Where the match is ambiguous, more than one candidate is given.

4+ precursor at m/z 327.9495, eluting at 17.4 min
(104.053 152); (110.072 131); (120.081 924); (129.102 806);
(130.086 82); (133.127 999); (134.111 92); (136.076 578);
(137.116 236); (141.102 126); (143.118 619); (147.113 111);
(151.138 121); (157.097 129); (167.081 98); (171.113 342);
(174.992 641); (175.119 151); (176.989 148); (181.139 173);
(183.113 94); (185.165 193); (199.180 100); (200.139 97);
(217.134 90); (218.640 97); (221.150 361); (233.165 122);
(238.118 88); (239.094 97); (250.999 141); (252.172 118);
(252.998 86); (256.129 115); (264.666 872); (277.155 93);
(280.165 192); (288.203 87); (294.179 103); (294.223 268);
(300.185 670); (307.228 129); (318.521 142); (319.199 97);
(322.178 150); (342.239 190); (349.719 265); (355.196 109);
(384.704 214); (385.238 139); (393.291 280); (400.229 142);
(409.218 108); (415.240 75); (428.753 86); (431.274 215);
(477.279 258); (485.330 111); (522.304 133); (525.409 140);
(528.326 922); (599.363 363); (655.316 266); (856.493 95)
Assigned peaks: y1+ 147.113, y3+ 431.274, y4+ 528.326, y4++ 264.666, y5+ 599.363, y5++ 300.185, y6++ 349.719, y7++ 385.238, y8+ 856.493, y8++ 428.753, y9++ 477.279, y9+++ 318.521, y1-H2O+ 129.102, y1-NH3+ 130.086, b5-H2O+ 522.304, a2+ 200.139, PSA-H2O internal 238.118, PSA internal 256.129, PSAV internal 355.196
Best candidate: NLKPSAVAPQRK
Certainty: secure
Elemental formula: C57H101N19O16 | Monoisotopic mass: 1307.7674 Da | Bond coverage: 8 of 11 | Protein: Exportin-6 (XPO6, Q96QU8) | Protein's organism: Homo sapiens | Stretches of unproven order: N1-K3, Q10-R11

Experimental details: Sample from Homo sapiens. Experimental condition: extract: whole proteome; method: triplex SILAC (light/medium/heavy), basic reversed-phase fractionation, Q Exactive; silac mix: light DMSO, medium lenalidomide 1 uM, heavy lenalidomide 10 uM; fraction: 02. The peptides come from proteins digested with trypsin. Which fragmentation method? HCD.